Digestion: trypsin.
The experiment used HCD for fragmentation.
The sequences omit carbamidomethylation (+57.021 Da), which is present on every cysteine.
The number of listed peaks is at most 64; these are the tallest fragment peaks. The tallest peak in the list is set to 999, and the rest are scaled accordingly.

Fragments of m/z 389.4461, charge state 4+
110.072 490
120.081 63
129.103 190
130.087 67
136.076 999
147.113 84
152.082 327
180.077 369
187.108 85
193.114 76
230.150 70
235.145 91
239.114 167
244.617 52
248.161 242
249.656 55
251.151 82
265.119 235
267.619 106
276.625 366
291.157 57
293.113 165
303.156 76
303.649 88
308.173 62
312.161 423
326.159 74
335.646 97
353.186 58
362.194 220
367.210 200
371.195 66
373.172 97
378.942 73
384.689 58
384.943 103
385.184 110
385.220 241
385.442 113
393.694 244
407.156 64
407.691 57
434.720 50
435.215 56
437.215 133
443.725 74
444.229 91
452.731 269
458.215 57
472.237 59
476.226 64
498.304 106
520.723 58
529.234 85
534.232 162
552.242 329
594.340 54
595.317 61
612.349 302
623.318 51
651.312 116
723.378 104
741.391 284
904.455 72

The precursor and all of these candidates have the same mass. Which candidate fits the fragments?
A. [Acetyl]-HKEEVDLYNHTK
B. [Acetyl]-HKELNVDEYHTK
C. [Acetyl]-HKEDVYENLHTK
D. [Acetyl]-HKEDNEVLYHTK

C, which is [Acetyl]-HKEDVYENLHTK.

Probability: 0.99
Interpreted peaks:
110.072,immonium H
129.103,y1-18
130.087,y1-17
136.076,immonium Y
147.113,y1
152.082,a1
180.077,b1
193.114,y3^2
230.150,y2-18
239.114,int(HT)
248.161,y2
249.656,y4^2
251.151,int(LH)
265.119,int(YE-28)
267.619,b4-18^2
276.625,b4^2
293.113,int(YE)
308.173,b2
326.159,b5^2
362.194,y6-18^2
367.210,y3-18
373.172,int(KED)
384.943,precursor-18^4
385.220,y3
407.156,int(YEN)
407.691,b6^2
437.215,b3
443.725,y7-18^2
452.731,y7^2
498.304,y4
520.723,b8-17^2
529.234,b8^2
534.232,b4-18
552.242,b4
594.340,y5-18
595.317,y5-17
612.349,y5
623.318,a5
651.312,b5
723.378,y6-18
741.391,y6
904.455,y7